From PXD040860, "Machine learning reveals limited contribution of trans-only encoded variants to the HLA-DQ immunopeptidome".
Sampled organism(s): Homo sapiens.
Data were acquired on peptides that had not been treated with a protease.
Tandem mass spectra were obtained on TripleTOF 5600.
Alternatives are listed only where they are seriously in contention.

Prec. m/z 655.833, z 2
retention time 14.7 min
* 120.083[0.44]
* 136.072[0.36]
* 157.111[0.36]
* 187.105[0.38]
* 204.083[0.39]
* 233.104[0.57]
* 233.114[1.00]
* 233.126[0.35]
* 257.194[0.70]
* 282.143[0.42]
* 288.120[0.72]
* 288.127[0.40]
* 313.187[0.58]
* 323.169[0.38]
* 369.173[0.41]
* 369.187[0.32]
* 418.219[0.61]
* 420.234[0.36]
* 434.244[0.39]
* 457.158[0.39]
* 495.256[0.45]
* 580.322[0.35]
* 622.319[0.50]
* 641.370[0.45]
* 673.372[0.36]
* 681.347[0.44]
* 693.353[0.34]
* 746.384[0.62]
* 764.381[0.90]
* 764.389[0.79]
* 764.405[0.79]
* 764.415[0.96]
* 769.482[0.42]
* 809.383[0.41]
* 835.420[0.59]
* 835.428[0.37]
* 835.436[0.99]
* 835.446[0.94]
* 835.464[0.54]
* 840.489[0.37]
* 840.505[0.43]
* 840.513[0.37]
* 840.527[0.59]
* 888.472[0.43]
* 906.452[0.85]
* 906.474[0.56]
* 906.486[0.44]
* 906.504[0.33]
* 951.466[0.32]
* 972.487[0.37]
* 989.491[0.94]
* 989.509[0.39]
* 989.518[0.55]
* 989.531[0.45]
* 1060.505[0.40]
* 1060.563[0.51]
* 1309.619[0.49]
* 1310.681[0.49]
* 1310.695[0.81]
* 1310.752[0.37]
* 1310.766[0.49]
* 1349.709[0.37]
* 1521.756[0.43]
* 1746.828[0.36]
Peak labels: 233.114 = y2; 282.143 = b3; 622.319 = b7; 693.353 = b8; 764.389 = b9; 835.428 = b10; 906.474 = b11; 746.384 = b9-H2O; 989.509 = b12-H2O
Rank 1: SPPPAATAAAATADV (prob. 0.99)
Modified residues: none | Formula: C56H91N15O21 | Calculated mass: 1309.6514 Da | Protein match: Signal transducing adapter molecule 1 (STAM, Q92783) | Position in protein: 481-495 | Observed mass: 1309.651 Da | Order not shown by the fragments: S1-P3, P4-T7, T12-A13, D14-V15